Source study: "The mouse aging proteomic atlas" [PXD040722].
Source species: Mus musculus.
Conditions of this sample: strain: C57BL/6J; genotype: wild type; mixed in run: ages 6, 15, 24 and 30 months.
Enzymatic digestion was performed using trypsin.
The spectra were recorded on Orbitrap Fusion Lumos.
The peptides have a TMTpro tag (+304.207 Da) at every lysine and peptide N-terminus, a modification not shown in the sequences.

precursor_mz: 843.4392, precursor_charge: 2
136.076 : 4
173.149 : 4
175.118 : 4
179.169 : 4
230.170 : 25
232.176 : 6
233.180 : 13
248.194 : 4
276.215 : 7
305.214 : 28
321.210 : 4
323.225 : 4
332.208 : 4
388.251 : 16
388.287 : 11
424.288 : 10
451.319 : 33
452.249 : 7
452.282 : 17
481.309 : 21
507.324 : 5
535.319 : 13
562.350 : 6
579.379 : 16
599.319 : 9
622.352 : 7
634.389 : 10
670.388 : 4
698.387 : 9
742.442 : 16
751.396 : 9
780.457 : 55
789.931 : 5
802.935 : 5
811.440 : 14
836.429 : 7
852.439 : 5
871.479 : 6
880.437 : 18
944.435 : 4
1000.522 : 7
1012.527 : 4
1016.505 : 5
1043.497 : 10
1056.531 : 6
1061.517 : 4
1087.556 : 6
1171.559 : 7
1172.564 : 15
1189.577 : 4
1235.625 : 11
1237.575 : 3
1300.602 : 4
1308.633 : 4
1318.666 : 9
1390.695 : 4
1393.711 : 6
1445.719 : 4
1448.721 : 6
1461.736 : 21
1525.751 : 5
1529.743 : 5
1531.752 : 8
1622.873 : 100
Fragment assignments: 136.08 -> immonium Y; 305.21 -> cleaved tag; 451.32 -> y1; 452.25 -> b1; 535.32 -> b2-CH4SO; 562.35 -> y2-NH3; 579.38 -> y2; 599.32 -> b2; 622.35 -> b3-CH4SO; 742.44 -> y3; 751.40 -> b4-CH4SO; 811.44 -> precursor-CH4SO²⁺; 871.48 -> y4; 880.44 -> b5-CH4SO; 944.44 -> b5; 1000.52 -> y5; 1043.50 -> b6-CH4SO; 1087.56 -> y6; 1171.56 -> b7-CH4SO
Peptide matches:
1) M(ox)FSEEYQK (prob. 0.99)
Calculated mass: 1684.8628 Da; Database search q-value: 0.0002; Protein's organism: Mus musculus; Order not shown by the fragments: none